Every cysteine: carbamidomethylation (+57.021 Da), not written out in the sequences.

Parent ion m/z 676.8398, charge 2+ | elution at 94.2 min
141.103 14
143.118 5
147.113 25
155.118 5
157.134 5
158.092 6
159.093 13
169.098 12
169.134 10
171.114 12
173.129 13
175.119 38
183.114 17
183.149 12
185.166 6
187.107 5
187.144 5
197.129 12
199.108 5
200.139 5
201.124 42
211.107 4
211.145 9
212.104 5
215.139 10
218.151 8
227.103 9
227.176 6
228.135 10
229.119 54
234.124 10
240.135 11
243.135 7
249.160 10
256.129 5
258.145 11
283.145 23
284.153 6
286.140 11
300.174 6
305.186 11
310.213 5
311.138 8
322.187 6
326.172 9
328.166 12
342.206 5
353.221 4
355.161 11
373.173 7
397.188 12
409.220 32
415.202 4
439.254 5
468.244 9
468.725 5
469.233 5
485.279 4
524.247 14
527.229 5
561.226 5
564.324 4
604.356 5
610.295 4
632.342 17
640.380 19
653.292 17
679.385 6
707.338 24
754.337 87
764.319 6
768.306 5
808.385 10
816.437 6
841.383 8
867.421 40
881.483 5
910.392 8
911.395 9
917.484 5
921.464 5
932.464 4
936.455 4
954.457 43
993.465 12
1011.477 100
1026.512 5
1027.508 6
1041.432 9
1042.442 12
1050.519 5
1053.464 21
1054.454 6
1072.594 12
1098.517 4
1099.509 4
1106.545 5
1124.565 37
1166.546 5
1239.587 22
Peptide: LDLGSITEDSFR (confident)
Mods: none | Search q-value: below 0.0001 | Measured neutral mass: 1351.665 Da | Residues the ladder does not order: none
Assignments: 1011.477 y9, 754.337 y6, 229.119 b2, 954.457 y8, 201.124 a2, 867.421 y7, 175.119 y1, 1124.565 y10, 409.220 y3, 1239.587 y11, 653.292 y5, 524.247 y4, 171.114 internal-LG, 197.129 internal-IT-H2O, 993.465 y9-H2O, 258.145 internal-LGS, 240.135 internal-LGS-H2O, 286.140 internal-DLG, 215.139 internal-IT, 468.244 b5-H2O, 373.173 internal-DLGS, 322.187 y2, 158.092 y1-NH3, 468.725 y8-H2O++, 143.118 internal-LG-CO, 342.206 b3, 187.144 internal-IT-CO, 1106.545 y10-H2O, 936.455 y8-H2O, 211.107 b2-H2O

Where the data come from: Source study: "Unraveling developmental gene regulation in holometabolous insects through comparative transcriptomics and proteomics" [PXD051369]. Organism(s): Bombyx mori. Recorded for this sample: material: whole animal; time: pupa, day 3 post-pupation; stage: pupa. Digest: trypsin. Instrument: Orbitrap Exploris 480; fragmentation: HCD.